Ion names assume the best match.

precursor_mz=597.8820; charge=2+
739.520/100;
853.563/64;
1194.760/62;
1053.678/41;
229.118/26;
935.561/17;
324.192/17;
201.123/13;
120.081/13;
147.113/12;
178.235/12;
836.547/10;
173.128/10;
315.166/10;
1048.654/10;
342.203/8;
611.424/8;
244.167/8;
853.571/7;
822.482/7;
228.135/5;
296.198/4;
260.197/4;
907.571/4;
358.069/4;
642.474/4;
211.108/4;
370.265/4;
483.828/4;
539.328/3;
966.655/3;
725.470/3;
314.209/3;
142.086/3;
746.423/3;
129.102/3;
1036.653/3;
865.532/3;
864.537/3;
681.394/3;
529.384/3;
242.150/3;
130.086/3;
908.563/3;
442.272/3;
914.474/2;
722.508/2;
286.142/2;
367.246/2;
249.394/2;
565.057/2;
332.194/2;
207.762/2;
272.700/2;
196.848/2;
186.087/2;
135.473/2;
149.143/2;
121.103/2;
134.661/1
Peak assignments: {"y1-18": 129.102, "y1-17": 130.086, "b1": 142.086, "y1": 147.113, "a2": 201.123, "b2-18": 211.108, "int(LN)": 228.135, "b2": 229.118, "y2": 260.197, "a3": 314.209, "int(SLN)": 315.166, "b3-18": 324.192, "b3": 342.203, "int(PIR)": 367.246, "y6^2": 370.265, "y8^2": 483.828, "y4": 529.384, "y5": 642.474, "y6": 739.520, "b7": 822.482, "y7-17": 836.547, "y7": 853.563, "a8": 907.571, "b8": 935.561, "y8": 966.655, "y9-17": 1036.653, "b9": 1048.654, "y9": 1053.678, "precursor": 1194.760}
Likeliest peptide: [+42.0106]-VSLNPIRILK
Confidence in the match: confident
Molecular formula: C55H99N15O14
Backbone bonds with an ion: 9 of 9
Measured neutral mass: 1193.749 Da
Residues whose order the peaks leave open: none

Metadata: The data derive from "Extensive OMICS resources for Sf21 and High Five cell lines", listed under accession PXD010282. The study covers Spodoptera frugiperda and Trichoplusia ni. The sample: strain: High Five; material: cells; extract: tryptic peptides, high pH reversed-phase prefractionated; method: MaxQuant Andromeda peak list, HCD FTMS. Peptides were produced with trypsin as the protease. The peak lists were processed by MaxQuant, which moves fragments of known charge to their 1+ m/z.